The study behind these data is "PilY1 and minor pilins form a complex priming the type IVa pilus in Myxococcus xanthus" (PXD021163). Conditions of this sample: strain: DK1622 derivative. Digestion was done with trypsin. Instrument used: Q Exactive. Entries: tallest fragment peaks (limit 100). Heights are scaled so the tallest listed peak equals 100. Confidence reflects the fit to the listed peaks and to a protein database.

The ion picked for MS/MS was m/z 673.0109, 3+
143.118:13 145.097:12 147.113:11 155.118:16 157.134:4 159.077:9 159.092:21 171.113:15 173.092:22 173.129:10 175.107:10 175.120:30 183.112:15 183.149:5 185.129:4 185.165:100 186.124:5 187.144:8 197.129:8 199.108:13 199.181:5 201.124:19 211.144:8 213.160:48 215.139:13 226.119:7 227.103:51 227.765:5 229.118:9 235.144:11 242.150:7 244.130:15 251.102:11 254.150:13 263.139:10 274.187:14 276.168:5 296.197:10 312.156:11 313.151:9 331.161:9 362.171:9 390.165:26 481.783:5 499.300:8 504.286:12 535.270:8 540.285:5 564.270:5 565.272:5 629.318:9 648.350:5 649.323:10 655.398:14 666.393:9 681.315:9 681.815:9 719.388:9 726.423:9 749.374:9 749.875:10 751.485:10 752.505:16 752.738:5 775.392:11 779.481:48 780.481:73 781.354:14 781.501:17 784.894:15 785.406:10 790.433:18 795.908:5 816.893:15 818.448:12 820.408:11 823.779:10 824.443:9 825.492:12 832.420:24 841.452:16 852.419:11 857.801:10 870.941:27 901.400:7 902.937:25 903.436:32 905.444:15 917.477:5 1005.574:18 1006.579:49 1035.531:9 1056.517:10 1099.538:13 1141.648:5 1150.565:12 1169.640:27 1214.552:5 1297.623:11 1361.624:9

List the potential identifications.
- IVTAASLFDGHDAAINVM[Oxidation]R	99%

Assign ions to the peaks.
[(185.165, "a2"), (213.160, "b2"), (903.436, "y17++ isotope"), (175.120, "y1"), (870.941, "y17-CH4SO++"), (902.937, "y17++"), (790.433, "y7"), (841.452, "y8-CH4SO"), (784.894, "y15-CH4SO++"), (816.893, "y15++"), (905.444, "y8"), (244.130, "internal-TAA"), (1099.538, "y10"), (1150.565, "y11-CH4SO"), (852.419, "y16++"), (1297.623, "y12-CH4SO"), (820.408, "y16-CH4SO++"), (296.197, "b3-H2O"), (649.323, "y12-CH4SO++"), (1035.531, "y10-CH4SO"), (719.388, "y6"), (1361.624, "y12"), (681.815, "y12++ isotope"), (331.161, "internal-TAAS"), (726.423, "y7-CH4SO"), (681.315, "y12++"), (535.270, "y4"), (226.119, "internal-TAA-H2O"), (1214.552, "y11"), (648.350, "y5")]

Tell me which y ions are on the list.
y1, y4, y5, y6, y7, y8, y10, y11, y12, y15, y16 and y17.

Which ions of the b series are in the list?
b2.

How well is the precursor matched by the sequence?
Theory gives m/z 673.0106; the error is then +0.5 ppm.